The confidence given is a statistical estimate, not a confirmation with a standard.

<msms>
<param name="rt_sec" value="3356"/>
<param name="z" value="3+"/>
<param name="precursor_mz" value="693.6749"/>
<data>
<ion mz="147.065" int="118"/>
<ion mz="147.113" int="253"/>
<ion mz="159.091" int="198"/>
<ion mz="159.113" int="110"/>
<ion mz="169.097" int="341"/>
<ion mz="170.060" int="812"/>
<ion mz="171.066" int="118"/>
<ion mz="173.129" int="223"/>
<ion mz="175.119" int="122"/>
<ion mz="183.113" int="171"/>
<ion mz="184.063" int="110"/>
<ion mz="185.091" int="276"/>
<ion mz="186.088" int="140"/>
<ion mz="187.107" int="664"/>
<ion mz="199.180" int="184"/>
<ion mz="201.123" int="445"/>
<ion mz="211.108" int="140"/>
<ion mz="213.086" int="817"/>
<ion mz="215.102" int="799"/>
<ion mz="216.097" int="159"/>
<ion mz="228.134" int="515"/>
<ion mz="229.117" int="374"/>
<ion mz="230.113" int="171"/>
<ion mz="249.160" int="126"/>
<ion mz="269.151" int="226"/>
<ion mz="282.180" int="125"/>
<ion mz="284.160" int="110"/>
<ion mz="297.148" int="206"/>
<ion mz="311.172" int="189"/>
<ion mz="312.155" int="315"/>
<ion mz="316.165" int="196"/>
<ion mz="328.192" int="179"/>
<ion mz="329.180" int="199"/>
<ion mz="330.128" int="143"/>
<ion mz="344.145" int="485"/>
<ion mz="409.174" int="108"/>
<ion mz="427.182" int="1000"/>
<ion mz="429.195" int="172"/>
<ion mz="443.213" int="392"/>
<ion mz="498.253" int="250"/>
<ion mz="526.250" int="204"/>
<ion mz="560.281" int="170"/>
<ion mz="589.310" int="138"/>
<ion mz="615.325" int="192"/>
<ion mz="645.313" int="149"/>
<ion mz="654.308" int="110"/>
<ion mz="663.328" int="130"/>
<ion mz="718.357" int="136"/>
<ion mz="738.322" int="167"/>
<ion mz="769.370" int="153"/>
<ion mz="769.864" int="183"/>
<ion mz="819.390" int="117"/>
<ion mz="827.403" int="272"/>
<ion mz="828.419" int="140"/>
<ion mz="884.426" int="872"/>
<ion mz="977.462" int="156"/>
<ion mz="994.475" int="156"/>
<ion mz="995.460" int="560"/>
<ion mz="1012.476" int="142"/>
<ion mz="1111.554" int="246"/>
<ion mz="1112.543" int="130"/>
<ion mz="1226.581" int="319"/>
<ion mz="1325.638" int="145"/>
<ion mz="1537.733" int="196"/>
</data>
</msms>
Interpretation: VDIDVPDVDVQGPDW[Dioxidation]HLK
Reliability: 0.85
Mods: dioxidation on W15
Monoisotopic mass: 2077.9956 Da
Precursor mass error: +3.5 ppm
Matched intensity: 49%
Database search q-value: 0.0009
Neutral mass: 2078.003 Da
Residues the ladder does not order: V1-D2, P6-D7, P13-D14, W15-L17
Matched peaks: y1 147.11, Imm-W 159.09, a2 187.11, b2 215.10, DVP internal 312.16, b3 328.19, DVD internal 330.13, DID internal 344.15, DVPD internal 427.18, DVDV internal 429.20, b4 443.21, PDVDV internal 526.25, y4 615.33, PDVDVQ internal 654.31, y11++ 663.33, y13++ 769.37, y6 827.40, y7 884.43, y8-H2O 994.48, y8-NH3 995.46, y8 1012.48, y9 1111.55, y10 1226.58, y11 1325.64, y13 1537.73

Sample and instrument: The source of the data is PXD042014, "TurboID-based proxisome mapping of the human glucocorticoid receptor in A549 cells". Species sampled: Homo sapiens. Sample conditions: strain: A549; material: cells; extract: streptavidin pull-down of biotinylated proteins. The peptides come from proteins digested with trypsin. Tandem mass spectra were obtained on Q Exactive HF by means of HCD fragmentation.